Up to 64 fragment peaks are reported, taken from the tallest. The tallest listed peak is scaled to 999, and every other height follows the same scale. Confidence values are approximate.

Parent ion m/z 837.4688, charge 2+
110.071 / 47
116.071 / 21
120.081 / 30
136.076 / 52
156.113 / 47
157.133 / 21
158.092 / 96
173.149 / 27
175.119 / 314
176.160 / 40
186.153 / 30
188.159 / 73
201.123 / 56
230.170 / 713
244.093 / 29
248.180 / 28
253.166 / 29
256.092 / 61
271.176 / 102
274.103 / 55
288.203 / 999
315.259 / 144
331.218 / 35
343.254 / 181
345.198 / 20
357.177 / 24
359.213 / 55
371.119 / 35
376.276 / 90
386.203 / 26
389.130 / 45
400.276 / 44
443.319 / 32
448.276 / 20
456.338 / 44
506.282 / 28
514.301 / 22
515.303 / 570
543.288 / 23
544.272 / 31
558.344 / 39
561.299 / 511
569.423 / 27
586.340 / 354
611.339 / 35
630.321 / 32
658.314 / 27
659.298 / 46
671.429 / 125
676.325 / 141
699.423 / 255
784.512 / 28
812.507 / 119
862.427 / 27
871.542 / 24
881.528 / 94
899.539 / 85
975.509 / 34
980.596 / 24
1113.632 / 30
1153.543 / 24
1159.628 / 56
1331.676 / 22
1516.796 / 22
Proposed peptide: (+229.16)-LGDAILSVN(+0.98)GTDLR [0.99]
Mods: a TMT 6/10/11-plex tag on the N-terminus and deamidation on N9; Elemental formula: C69[13C]4H125N18[15N]O25; Error: +1.9 ppm; Explained intensity: 85%; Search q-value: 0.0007; Stretches of unproven order: G10-D12
Peak annotations:
175.12: y1
288.20: y2
561.30: y5
676.33: y6
862.43: y8
975.51: y9
1159.63: y11
1331.68: y13
343.25: b1
400.28: b2
515.30: b3
586.34: b4
699.42: b5
812.51: b6
899.54: b7
1113.63: b9
158.09: y1-NH3
271.18: y2-NH3
386.20: y3-NH3
543.29: y5-H2O
544.27: y5-NH3
658.31: y6-H2O
659.30: y6-NH3
881.53: b7-H2O
980.60: b8-H2O
315.26: a1
558.34: a4
671.43: a5
784.51: a6
871.54: a7
201.12: LS internal
244.09: GDA internal
256.09: N(+0.98)GT-H2O internal
274.10: N(+0.98)GT internal
357.18: GDAI internal
389.13: N(+0.98)GTD internal
230.17: whole tag

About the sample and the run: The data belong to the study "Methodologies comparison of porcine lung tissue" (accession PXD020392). This sample is of Sus scrofa domesticus origin. Sample details: material: lung tissue; tmt mix: control and hydrogen sulfide inhalation lung samples; fraction: fraction 4. The peptides result from digestion with trypsin. The fragmentation method was HCD, and the measurements were made on Orbitrap Fusion Lumos.